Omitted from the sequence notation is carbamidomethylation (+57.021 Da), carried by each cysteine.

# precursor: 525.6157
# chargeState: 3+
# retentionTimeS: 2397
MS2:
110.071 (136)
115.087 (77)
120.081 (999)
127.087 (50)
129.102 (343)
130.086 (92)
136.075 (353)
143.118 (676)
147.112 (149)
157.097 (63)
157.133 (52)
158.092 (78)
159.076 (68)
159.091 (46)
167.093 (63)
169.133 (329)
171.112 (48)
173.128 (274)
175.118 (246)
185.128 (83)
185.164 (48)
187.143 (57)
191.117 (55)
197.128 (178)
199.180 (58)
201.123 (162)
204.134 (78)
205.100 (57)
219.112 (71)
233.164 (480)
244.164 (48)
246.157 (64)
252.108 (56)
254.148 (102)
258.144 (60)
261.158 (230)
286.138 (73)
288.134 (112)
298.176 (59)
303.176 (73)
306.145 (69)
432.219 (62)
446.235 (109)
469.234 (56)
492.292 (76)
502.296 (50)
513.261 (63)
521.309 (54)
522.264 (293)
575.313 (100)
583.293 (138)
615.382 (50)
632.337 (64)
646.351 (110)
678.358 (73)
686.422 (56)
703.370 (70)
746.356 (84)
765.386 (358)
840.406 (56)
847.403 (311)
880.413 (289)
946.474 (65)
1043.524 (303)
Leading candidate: LFASIPVTYHNAGGK 99%
Elemental formula: C73H111N19O20; Calculated monoisotopic mass: 1573.8253 Da; Precursor error: -0.0 ppm; Explained intensity: 61%; Bonds covered: 9 of 14; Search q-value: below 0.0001; Protein's organism: Phaeodactylum tricornutum; Precursor neutral mass: 1573.825 Da; Order taken from the database: L1-F2, A3-I5, N11-G13
Peak annotations:
110.071	Imm-H
120.081	Imm-F
129.102	y1-H2O
130.086	y1-NH3
136.075	Imm-Y
147.112	y1
159.076	AS internal
169.133	PV-CO internal
173.128	SI-CO internal
191.117	FA-CO internal
197.128	PV internal
201.123	SI internal
204.134	y2
219.112	FA internal
233.164	a2
252.108	HN internal
261.158	b2
288.134	FAS-H2O internal
298.176	SIP internal
306.145	FAS internal
446.235	y5
513.261	y10-H2O++
522.264	y10++
583.293	y6
746.356	y7
847.403	y8
946.474	y9
1043.524	y10

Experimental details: The sample under study is from Phaeodactylum tricornutum. The study follows the in vivo localisation of fluorescently tagged iron starvation induced proteins in the diatom Phaeodactylum tricornutum under different iron sources and iron status. A global proteomic analysis compared iron-deficient cells with iron-deficient cells exposed to the siderophore-analogue gallium-desferrichrome (Ga(III)-DFCH) to identify cellular responses to siderophores. Digested with trypsin. MS instrument: Q Exactive Plus.